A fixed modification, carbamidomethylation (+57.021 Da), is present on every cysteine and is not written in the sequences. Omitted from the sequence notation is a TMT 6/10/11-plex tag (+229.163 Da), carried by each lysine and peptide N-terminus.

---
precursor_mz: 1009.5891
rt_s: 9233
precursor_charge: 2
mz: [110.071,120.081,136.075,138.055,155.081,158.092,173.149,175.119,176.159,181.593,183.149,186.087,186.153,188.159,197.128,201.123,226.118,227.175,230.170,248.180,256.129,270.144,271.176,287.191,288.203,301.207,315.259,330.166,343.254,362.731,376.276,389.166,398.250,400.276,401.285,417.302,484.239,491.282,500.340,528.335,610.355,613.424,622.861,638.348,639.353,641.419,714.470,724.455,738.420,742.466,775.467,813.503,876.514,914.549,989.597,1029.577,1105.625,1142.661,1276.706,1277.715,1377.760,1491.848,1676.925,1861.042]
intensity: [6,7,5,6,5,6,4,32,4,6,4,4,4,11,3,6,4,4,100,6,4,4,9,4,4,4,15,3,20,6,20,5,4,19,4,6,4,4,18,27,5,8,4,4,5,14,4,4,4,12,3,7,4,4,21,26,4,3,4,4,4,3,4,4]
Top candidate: LGQLTATDITSSSLLLR, secure
Mass error: +0.7 ppm; Explained intensity: 70%; Bond coverage: 13 of 16; Residues the ladder does not order: S11-L14
Ion assignments: [(158.092, "y1-NH3"), (175.119, "y1"), (186.087, "int. GQ"), (201.123, "int. SL"), (227.175, "int. LL"), (230.170, "tag ion"), (271.176, "y2-NH3"), (288.203, "y2"), (315.259, "a1"), (330.166, "int. TDI"), (343.254, "b1"), (389.166, "int. TATD"), (400.276, "b2"), (401.285, "y3"), (500.340, "a3"), (528.335, "b3"), (613.424, "a4"), (641.419, "b4"), (714.470, "a5"), (724.455, "b5-H2O"), (742.466, "b5"), (775.467, "y7"), (813.503, "b6"), (876.514, "y8"), (914.549, "b7"), (989.597, "y9"), (1029.577, "b8"), (1142.661, "b9"), (1276.706, "y12"), (1277.715, "y12 13C"), (1377.760, "y13")]

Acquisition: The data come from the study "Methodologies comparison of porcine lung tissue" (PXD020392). Taxonomy: Sus scrofa domesticus. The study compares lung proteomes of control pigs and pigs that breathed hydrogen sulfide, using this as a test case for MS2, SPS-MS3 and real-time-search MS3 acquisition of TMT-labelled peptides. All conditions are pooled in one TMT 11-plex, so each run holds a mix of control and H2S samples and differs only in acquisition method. Sample conditions: material: lung tissue; tmt mix: control and hydrogen sulfide inhalation lung samples; fraction: fraction 4. Proteolytic enzyme: trypsin. Instrument: Orbitrap Fusion Lumos; fragmentation: HCD.